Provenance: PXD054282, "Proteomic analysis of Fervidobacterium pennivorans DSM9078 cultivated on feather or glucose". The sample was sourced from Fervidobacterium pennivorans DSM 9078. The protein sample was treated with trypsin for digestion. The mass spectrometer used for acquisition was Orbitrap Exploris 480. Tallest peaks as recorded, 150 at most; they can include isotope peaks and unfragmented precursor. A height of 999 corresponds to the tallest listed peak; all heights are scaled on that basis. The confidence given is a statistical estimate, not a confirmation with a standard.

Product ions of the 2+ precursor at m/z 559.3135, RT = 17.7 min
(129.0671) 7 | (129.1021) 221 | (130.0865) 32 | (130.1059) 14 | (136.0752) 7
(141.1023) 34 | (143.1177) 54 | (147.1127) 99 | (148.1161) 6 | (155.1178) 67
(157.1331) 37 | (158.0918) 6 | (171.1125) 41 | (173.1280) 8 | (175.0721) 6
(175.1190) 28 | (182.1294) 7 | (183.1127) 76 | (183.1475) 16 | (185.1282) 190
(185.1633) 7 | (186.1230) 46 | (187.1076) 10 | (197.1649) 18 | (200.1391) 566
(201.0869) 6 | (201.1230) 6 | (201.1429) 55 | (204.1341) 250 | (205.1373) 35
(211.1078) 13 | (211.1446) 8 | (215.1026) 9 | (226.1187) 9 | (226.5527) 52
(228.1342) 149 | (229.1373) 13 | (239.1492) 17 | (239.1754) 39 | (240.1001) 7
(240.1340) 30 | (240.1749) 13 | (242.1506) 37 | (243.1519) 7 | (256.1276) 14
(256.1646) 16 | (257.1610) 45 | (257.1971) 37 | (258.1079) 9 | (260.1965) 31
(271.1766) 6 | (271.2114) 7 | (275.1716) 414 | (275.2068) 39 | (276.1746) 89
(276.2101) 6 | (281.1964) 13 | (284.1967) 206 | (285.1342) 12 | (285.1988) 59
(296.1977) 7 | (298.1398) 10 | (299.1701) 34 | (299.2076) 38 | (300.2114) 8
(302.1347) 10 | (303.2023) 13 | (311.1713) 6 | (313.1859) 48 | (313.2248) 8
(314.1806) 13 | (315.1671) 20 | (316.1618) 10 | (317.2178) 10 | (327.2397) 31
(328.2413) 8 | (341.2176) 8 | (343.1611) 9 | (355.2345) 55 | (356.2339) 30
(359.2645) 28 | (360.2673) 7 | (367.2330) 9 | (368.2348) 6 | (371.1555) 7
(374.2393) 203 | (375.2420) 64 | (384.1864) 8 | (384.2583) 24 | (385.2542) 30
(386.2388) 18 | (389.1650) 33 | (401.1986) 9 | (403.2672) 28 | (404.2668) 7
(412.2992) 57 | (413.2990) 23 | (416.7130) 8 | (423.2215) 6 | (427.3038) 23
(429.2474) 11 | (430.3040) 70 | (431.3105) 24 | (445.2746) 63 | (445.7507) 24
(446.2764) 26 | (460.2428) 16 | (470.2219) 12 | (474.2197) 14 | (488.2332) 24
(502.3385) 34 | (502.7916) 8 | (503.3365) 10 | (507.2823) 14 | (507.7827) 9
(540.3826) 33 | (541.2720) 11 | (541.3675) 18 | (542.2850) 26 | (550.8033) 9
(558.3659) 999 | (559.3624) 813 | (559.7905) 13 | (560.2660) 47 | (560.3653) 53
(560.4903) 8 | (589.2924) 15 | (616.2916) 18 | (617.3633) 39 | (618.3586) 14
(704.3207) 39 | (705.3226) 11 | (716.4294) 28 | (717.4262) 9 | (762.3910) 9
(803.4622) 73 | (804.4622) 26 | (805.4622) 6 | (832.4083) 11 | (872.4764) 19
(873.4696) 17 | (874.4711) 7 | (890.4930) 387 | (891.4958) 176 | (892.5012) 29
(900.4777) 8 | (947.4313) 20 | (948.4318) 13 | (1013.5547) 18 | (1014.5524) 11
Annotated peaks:
| m/z | ion |
|---|---|
| 147.1127 | y1 |
| 275.2068 | y2 |
| 403.2672 | y3 |
| 502.3385 | y4 |
| 617.3633 | y5 |
| 716.4294 | y6 |
| 803.4622 | y7 |
| 890.4930 | y8 |
| 445.7507 | y8(2+) |
| 228.1342 | b2 |
| 315.1671 | b3 |
| 616.2916 | b6 |
| 129.1021 | y1-H2O |
| 130.0865 | y1-NH3 |
| 257.1971 | y2-H2O |
| 385.2542 | y3-H2O |
| 386.2388 | y3-NH3 |
| 872.4764 | y8-H2O |
| 211.1078 | b2-NH3 |
| 298.1398 | b3-NH3 |
| 384.1864 | b4-H2O |
| 200.1391 | a2 |
| 550.8033 | p-NH3(2+) |
| 302.1347 | int(SVD) |
| 343.1611 | int(DVQ) |
| 389.1650 | int(SSVD) |
| 130.1059 | y1-H2O isotope |
| 148.1161 | y1 isotope |
| 201.1429 | a2 isotope |
| 229.1373 | b2 isotope |
| 276.2101 | y2 isotope |
| 404.2668 | y3 isotope |
| 717.4262 | y6 isotope |
| 804.4622 | y7 isotope |
| 805.4622 | y7 2nd isotope |
| 891.4958 | y8 isotope |
| 892.5012 | y8 2nd isotope |
Potential peptides:
- NISSVDVQKK (0.99)
Calculated mass: 1116.6139 Da | Precursor error: -1.3 ppm | Intensity explained: 30% | Protein match: Hydrolase, TatD family (Ferpe_1003, H9UC69) | Protein positions: 110-119 | Organism: Fervidobacterium pennivorans | Observed mass: 1116.612 Da